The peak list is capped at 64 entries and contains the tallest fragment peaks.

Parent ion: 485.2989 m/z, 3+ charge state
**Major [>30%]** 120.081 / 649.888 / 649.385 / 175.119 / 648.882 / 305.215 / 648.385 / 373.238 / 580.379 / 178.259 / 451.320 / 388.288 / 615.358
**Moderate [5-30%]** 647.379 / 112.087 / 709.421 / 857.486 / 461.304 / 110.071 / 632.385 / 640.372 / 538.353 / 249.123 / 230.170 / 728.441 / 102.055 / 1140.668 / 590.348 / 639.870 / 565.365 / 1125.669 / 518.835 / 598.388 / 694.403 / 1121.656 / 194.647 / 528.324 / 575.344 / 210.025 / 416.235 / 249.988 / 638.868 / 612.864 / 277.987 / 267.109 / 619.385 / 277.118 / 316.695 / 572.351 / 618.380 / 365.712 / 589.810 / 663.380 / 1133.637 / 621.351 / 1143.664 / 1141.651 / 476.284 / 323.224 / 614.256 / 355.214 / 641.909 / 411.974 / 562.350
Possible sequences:
  FK(+304.21)ELSTLRR | 98%
Calculated monoisotopic mass: 1452.8737 Da
Precursor error: +0.8 ppm
Matched intensity: 36%
Protein match: Spectrin alpha chain, non-erythrocytic 1 (Sptan1, P16546)
Position in protein: 29-37
Organism: Mus musculus
Order not shown by the fragments: F1-K2, S5-R8
Annotated peaks:
102.06 immonium E
112.09 immonium R-NH3
120.08 immonium F
175.12 y1
305.22 cleaved tag
316.70 y5^2
355.21 b3^2
373.24 y6^2
528.32 y4-NH3
580.38 b2
615.36 y5-NH3
632.39 y5
709.42 b3
728.44 y6-NH3
857.49 y7-NH3

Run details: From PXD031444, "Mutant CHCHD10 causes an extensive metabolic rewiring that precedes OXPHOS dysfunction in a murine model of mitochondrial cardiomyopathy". Source organism: Mus musculus. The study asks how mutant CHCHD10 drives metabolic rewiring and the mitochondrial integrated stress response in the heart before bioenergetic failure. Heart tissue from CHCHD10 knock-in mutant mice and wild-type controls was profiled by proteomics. Recorded for this sample: material: heart. Proteins were subjected to digestion with trypsin. Run on Orbitrap Fusion Lumos, fragmented with HCD.